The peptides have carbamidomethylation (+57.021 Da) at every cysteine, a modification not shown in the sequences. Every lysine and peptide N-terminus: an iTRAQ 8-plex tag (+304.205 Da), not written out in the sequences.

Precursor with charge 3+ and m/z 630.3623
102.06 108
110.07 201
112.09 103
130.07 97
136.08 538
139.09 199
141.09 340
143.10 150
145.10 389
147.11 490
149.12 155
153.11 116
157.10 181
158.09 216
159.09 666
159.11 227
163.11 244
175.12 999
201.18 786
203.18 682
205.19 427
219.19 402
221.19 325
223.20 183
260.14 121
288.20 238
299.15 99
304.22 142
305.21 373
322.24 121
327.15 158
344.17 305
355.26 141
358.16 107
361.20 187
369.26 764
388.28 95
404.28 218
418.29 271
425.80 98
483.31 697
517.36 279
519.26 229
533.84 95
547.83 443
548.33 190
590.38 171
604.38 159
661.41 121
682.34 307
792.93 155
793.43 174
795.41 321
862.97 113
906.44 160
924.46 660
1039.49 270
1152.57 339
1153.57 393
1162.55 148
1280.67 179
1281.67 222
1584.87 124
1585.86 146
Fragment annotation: 175.12 (y1), 361.20 (y2), 519.26 (y4), 260.14 (y4²⁺), 682.34 (y5), 795.41 (y6), 924.46 (y7), 1039.49 (y8), 1152.57 (y9), 369.26 (b1²⁺), 425.80 (b2²⁺), 483.31 (b3²⁺), 547.83 (b4²⁺), 604.38 (b5²⁺), 158.09 (y1-NH3), 344.17 (y2-NH3), 906.44 (y7-H2O), 358.16 (int. LDE), 102.06 (Imm-E), 112.09 (Imm-R-NH3), 136.08 (Imm-Y), 159.09 (Imm-W), 1153.57 (y9 13C)
Rank 1: KLDELYGTWR
Est. probability: 99%
Also possible: none
Elemental formula: C73[13C]14H137N21[15N]2O23; Precursor mass error: -0.9 ppm; Matched intensity: 46%; Bonds covered: 8 of 9; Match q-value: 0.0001

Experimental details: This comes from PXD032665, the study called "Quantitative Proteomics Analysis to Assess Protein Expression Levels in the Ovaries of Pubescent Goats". The origin of the sample is Capra hircus. Experimental condition: strain: Anhui white goat; material: ovary; itraq mix: prepubertal and pubertal ovaries. Protein cleavage by trypsin. Run on Q Exactive HF.